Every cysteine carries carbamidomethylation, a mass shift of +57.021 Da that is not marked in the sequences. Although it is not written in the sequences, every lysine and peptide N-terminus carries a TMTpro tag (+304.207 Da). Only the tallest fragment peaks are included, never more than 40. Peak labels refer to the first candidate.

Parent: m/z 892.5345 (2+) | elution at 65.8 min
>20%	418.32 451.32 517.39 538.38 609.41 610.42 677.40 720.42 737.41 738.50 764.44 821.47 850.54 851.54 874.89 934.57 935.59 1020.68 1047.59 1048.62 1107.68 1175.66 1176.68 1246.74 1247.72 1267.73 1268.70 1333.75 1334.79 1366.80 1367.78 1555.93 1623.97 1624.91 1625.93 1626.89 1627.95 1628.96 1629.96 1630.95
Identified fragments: {"451.32": "y1 +K", "538.38": "y2 +S", "609.41": "y3 +A", "737.41": "y4 +Q", "850.54": "y5 +L", "1020.68": "y7 +GL", "1107.68": "y8 +S", "1267.73": "y9 +C", "1366.80": "y10 +V", "418.32": "b1 +L", "517.39": "b2 +V", "677.40": "b3 +C", "764.44": "b4 +S", "821.47": "b5 +G", "934.57": "b6 +L", "1047.59": "b7 +L", "1175.66": "b8 +Q", "1246.74": "b9 +A", "1333.75": "b10 +S", "720.42": "y4-NH3", "610.42": "y3 M+1", "738.50": "y4 M+1", "851.54": "y5 M+1", "935.59": "b6 M+1", "1048.62": "b7 M+1", "1176.68": "b8 M+1", "1247.72": "b9 M+1", "1268.70": "y9 M+1", "1367.78": "y10 M+1"}
Match: LVCSGLLQASK, probability 99%
Calculated monoisotopic mass: 1783.0523 Da
Bonds covered: 10 of 10
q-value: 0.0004
Source protein: Prenylcysteine oxidase 1 (PCYOX1, Q9UHG3)
Taxon: Homo sapiens
Order not shown by the fragments: none

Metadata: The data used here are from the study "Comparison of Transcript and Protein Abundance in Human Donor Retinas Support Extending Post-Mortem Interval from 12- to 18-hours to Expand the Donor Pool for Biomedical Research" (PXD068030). The material is from Homo sapiens. Sample details: material: retina (macular punch inferior to fovea); mixed in multiplex: post-mortem interval 12 h and 18 h, 7 donors; fraction: high pH fraction 34% acetonitrile. The peptides result from digestion with trypsin. These are CID spectra acquired on Orbitrap Eclipse. Expect fragment mass errors of up to 0.5 m/z.